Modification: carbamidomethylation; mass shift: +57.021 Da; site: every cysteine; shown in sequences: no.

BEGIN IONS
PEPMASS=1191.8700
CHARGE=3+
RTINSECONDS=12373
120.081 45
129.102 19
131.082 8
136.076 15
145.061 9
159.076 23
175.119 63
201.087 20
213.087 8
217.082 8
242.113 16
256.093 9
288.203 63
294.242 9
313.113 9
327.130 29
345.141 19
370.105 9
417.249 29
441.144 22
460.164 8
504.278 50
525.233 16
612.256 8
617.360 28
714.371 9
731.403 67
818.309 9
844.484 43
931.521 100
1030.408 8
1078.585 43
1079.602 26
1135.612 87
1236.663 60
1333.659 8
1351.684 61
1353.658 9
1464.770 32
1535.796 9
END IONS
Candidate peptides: {"EGASPTSSSNEDSAAN(deam)GSAETSALDTGFSLNLSELR": 0.70, "EGASPTSSSN(deam)EDSAANGSAETSALDTGFSLNLSELR": 0.15}
The site of the modification is ambiguous.
Taxon: Homo sapiens | Neutral mass: 3572.588 Da
Ions assigned (first sequence): [(175.12, "y1"), (288.20, "y2"), (417.25, "y3"), (504.28, "y4"), (617.36, "y5"), (731.40, "y6"), (844.48, "y7"), (931.52, "y8"), (1078.59, "y9"), (1135.61, "y10"), (1236.66, "y11"), (1351.68, "y12"), (1464.77, "y13"), (1535.80, "y14"), (345.14, "b4"), (714.37, "y6-NH3"), (327.13, "b4-H2O"), (525.23, "b6-H2O"), (612.26, "b7-H2O"), (1030.41, "b11-NH3"), (159.08, "a2"), (145.06, "int(GS)"), (201.09, "int(AE)"), (217.08, "int(DT)"), (120.08, "F immonium")]

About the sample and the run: The sample derives from Homo sapiens. Experimental condition: material: peripheral blood mononuclear cells; treatment: inflammatory stimulation; extract: nuclear proteins; method: Q Exactive LC-MS/MS. Cleaved with trypsin. The method of fragmentation was HCD.